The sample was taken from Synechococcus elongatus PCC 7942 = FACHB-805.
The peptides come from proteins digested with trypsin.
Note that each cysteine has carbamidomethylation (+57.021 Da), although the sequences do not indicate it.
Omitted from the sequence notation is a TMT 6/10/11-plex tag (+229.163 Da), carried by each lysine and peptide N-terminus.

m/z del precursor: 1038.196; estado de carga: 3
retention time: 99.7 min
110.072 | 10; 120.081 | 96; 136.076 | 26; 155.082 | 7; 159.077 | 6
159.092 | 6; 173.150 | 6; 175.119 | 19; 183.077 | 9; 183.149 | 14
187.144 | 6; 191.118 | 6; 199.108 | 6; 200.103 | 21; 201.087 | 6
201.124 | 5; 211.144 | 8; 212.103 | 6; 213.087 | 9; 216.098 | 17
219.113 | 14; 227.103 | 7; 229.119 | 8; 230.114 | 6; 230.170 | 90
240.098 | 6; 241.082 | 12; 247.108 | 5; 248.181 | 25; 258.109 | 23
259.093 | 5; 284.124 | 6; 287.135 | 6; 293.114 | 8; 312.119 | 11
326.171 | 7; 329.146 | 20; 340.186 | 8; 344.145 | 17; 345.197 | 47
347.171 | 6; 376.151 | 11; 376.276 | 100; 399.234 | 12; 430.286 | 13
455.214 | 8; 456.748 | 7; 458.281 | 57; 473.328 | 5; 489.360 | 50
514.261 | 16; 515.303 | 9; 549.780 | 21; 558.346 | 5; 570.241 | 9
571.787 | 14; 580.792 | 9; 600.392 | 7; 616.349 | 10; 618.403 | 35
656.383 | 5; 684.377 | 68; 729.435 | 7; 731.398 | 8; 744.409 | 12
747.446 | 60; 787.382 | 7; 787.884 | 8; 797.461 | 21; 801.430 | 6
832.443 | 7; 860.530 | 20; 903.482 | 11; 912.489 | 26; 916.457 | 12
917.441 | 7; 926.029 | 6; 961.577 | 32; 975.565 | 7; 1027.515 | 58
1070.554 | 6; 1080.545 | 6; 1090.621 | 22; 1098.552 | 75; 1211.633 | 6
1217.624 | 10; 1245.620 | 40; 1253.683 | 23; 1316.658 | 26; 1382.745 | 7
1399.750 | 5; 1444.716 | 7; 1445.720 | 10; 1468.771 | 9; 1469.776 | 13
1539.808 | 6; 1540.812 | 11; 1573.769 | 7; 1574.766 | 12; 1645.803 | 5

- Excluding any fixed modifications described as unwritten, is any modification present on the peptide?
  None.

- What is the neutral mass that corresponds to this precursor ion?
  3111.566 Da; that is (m/z − 1.00728) times 3.

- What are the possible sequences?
  DLPELDDAFAQEASQYETIEELK (prob. 0.99)

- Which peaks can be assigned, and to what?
  imm(F)	120.081
imm(Y)	136.076
int AS	159.077
int EA-H2O	183.077
int LP-CO	183.149
int AF-CO	191.118
int PE-CO	199.108
int AQ	200.103
int EA	201.087
int LD-CO	201.124
int LP	211.144
int SQ	216.098
int AF	219.113
int PE	227.103
int LD	229.119
int QE-CO	230.114
intact tag	230.170
int QE-H2O	240.098
int EE-H2O	241.082
int QE	258.109
int EE	259.093
int ASQ	287.135
int YE	293.114
int AQE	329.146
int LPE	340.186
int LDD	344.145
b1	345.197
int FAQ	347.171
y1	376.276
a2	430.286
int PELD	455.214
b2	458.281
y2	489.360
int PELDD	570.241
y3-H2O	600.392
y3	618.403
a4	656.383
b4	684.377
y4-H2O	729.435
y4	747.446
b5	797.461
y5	860.530
b6	912.489
y6	961.577
b7	1027.515
a8	1070.554
b8-H2O	1080.545
y7	1090.621
b8	1098.552
a9	1217.624
b9	1245.620
y8	1253.683
b10	1316.658
b11	1444.716
b11 13C	1445.720
y10	1468.771
y10 13C	1469.776
y11	1539.808
y11 13C	1540.812
b12	1573.769
b12 13C	1574.766